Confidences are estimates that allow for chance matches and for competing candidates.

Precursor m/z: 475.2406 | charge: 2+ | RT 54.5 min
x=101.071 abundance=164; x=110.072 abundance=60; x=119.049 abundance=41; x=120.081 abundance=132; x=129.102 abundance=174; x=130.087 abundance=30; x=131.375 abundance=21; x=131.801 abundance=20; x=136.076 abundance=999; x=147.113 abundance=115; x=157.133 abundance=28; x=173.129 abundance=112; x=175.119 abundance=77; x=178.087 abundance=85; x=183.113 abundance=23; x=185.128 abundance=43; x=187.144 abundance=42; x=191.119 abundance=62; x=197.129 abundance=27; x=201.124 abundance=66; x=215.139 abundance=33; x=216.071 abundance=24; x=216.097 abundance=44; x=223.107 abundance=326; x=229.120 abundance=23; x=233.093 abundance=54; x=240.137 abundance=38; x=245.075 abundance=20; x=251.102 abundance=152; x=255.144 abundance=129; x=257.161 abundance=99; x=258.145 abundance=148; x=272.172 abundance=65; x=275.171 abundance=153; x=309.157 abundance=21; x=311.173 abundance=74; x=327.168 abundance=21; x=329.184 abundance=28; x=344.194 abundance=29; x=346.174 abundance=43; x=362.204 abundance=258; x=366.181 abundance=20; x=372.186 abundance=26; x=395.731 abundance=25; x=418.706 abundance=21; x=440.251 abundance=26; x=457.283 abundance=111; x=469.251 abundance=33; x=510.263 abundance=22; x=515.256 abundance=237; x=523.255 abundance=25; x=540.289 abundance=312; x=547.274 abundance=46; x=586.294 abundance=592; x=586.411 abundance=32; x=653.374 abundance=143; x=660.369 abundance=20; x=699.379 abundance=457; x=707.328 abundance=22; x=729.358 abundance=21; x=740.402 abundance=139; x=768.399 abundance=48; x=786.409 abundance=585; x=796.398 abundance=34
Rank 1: YSIAS(+27.99)QPR - very likely
Mods: formylation on S5
Calculated monoisotopic mass: 948.4665 Da
Error: +0.2 ppm
Species: Saccharomyces cerevisiae
Precursor neutral mass: 948.467 Da
Order not shown by the fragments: S5-Q6
Fragment assignments: 101.071: imm Q, 136.076: imm Y, 157.133: internal IA-CO, 173.129: internal SI-CO, 175.119: y1, 183.113: internal SI-H2O, 185.128: internal IA, 201.124: internal SI, 223.107: a2, 233.093: b2-H2O, 251.102: b2, 255.144: y2-NH3, 272.172: y2, 346.174: b3-H2O, 515.256: y4, 586.294: y5, 699.379: y6, 768.399: y7-H2O, 786.409: y7

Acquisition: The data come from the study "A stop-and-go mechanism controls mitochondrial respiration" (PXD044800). Organism of origin: Saccharomyces cerevisiae. Mitochondria solubilised in digitonin for blue-native PAGE slices, or in Laemmli buffer for SDS-PAGE sections; in-gel tryptic digestion; nano-LC C18 reversed phase; Orbitrap Exploris 480, positive mode, data-dependent HCD MS/MS, label-free. Experimental condition: material: mitochondria. The digest was prepared with trypsin. The spectra were recorded on Orbitrap Exploris 480.